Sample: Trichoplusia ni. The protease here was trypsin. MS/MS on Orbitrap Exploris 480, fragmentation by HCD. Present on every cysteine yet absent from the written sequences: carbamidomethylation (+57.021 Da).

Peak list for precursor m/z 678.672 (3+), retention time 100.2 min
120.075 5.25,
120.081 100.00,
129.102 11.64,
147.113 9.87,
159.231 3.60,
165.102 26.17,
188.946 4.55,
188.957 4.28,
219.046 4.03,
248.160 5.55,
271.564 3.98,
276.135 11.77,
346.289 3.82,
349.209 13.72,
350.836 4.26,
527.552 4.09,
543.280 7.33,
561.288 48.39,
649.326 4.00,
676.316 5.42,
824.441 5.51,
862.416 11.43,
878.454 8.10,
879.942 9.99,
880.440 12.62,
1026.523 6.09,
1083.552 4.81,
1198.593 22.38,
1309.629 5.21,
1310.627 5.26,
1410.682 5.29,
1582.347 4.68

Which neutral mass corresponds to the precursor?
The value is 2032.994 Da, the product of (m/z − 1.00728) and 3.

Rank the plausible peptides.
FQFERIGFFSVDPDTTK
Assignment confidence: 99%
Could also be: -

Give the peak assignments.
imm(F): 120.081
y1-H2O: 129.102
y1: 147.113
y2: 248.160
b2: 276.135
y3: 349.209
y5-H2O: 543.280
y5: 561.288
y6: 676.316
y8: 862.416
b7: 878.454
y15++: 879.942
y15++ M+1: 880.440
y12-NH3: 1309.629
y12-NH3 M+1: 1310.627